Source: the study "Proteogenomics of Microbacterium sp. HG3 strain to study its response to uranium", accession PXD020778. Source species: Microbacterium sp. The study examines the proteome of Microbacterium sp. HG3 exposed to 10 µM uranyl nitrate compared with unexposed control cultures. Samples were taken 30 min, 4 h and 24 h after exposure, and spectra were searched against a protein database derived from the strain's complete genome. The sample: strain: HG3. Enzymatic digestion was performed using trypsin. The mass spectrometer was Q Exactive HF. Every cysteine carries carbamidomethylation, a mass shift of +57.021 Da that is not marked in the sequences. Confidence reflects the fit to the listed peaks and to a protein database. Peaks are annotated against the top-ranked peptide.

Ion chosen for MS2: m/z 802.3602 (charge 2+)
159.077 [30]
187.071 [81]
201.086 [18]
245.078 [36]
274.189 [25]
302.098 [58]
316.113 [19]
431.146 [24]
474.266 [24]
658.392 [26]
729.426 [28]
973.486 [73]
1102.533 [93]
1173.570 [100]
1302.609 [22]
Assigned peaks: 274.189 (y2 +VR), 474.266 (y4 +AE), 658.392 (y6 +AL), 729.426 (y7 +A), 973.486 (y9 +DE), 1102.533 (y10 +E), 1173.570 (y11 +A), 1302.609 (y12 +E), 187.071 (b2 +DA), 302.098 (b3 +D), 431.146 (b4 +E), 159.077 (a2), 201.086 (int. EA), 245.078 (int. DE), 316.113 (int. ADE)
Shortlist:
  DADEAEDEAALAEVR (prob. 99%)
Chemical formula: C64H102N18O30
Calculated monoisotopic mass: 1602.7009 Da
Precursor error: +3.1 ppm
Matched intensity: 100%
Bonds covered: 9 of 14
Precursor neutral mass: 1602.706 Da
Order not shown by the fragments: D1-A2, D7-E8, A10-L11, A12-E13, V14-R15